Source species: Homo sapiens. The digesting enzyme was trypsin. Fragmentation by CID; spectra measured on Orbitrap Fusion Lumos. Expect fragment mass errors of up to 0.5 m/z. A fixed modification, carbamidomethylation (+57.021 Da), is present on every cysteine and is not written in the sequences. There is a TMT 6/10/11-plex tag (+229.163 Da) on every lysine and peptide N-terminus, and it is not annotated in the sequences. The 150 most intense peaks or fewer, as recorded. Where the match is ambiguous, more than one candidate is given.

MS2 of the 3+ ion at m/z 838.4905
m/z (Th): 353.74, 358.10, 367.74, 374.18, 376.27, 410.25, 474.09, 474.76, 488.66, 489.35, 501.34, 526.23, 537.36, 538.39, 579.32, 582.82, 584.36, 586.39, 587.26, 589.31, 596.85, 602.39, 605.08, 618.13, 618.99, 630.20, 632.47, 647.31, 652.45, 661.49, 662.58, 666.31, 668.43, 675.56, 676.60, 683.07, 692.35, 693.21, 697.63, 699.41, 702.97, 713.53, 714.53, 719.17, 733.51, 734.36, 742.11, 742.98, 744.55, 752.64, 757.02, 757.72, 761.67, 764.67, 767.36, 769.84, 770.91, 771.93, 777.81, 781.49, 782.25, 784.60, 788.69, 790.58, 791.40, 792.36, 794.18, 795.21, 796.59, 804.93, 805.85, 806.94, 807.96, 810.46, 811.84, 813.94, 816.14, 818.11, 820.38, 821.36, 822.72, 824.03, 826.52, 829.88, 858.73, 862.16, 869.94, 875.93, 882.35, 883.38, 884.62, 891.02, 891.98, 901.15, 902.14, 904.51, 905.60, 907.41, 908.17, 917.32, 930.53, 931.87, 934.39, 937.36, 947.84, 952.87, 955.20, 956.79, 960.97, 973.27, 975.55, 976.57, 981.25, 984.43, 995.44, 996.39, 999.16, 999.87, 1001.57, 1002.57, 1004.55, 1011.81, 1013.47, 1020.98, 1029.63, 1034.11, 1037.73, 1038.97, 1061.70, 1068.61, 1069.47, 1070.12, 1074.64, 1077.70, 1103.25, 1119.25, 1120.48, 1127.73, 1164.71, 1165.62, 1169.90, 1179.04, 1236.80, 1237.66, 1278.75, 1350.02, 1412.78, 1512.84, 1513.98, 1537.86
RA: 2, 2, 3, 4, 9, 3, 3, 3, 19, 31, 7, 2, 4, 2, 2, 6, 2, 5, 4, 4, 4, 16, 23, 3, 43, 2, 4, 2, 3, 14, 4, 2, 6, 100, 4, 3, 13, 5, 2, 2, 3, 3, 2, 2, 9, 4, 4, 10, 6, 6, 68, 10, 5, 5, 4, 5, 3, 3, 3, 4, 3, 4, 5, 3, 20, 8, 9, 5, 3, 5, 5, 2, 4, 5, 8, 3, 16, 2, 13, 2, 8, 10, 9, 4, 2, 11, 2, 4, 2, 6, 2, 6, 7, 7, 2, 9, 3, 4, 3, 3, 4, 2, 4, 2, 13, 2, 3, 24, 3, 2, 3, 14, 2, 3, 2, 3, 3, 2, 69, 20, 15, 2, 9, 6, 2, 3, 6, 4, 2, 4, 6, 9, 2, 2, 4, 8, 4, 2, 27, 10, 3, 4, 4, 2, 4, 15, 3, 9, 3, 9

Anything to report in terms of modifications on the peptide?
No modification to report.

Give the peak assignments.
692.35 [y6] | 791.40 [y7 +V] | 904.51 [y8 +L] | 1001.57 [y9 +P] | 1164.71 [y10 +Y] | 582.82 [y10++] | 1537.86 [y13 +PYI] | 976.57 [b4] | 488.66 [b4++] | 1236.80 [b6 +PY] | 618.99 [b6++] | 675.56 [b7++ +I] | 1512.84 [b8 +Y] | 757.02 [b8++] | 862.16 [b10++ +PL] | 693.21 [y6 iso1] | 792.36 [y7 iso1] | 905.60 [y8 iso1] | 1002.57 [y9 iso1] | 1165.62 [y10 iso1] | 1237.66 [b6 iso1] | 1513.98 [b8 iso1]

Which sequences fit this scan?
KFLEPYIYPLVSPFVSR (99%)

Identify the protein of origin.
UPF0729 protein C18orf32 (C18orf32, Q8TCD1), residues 18 to 34.

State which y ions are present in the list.
y6, y7, y8, y9, y10 and y13.